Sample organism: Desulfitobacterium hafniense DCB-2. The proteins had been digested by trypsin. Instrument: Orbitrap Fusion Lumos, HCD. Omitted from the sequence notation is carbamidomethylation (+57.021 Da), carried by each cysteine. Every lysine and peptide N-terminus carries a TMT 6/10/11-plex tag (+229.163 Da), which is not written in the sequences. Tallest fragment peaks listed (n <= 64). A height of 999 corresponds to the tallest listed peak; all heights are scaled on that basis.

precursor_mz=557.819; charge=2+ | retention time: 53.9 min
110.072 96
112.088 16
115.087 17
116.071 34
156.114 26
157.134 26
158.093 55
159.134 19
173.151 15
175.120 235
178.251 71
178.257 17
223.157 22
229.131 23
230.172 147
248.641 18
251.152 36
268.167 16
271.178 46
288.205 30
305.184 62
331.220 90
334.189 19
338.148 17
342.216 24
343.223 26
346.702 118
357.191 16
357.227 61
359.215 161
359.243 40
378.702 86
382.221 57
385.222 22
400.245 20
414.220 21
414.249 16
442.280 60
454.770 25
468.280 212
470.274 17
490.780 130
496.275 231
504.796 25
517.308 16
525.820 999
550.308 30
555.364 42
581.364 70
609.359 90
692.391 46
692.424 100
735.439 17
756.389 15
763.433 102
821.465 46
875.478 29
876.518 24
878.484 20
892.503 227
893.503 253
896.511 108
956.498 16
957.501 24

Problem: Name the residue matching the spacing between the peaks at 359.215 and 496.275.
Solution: The difference is 137.060, which corresponds to histidine (H), residue mass 137.059.

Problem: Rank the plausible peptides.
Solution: EHLM(ox)ALR
P(correct): 99%

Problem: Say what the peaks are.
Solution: 175.120: y1, 288.205: y2, 359.243: y3, 359.215: b1, 496.275: b2, 609.359: b3, 756.389: b4, 378.702: b4++, 414.220: b5++, 158.093: y1-NH3, 271.178: y2-NH3, 342.216: y3-NH3, 442.280: y4-CH4SO, 555.364: y5-CH4SO, 692.424: y6-CH4SO, 763.433: b5-CH4SO, 876.518: b6-CH4SO, 331.220: a1, 468.280: a2, 581.364: a3, 525.820: prec-CH4SO++, 110.072: imm. H, 112.088: imm. R-NH3, 230.172: intact tag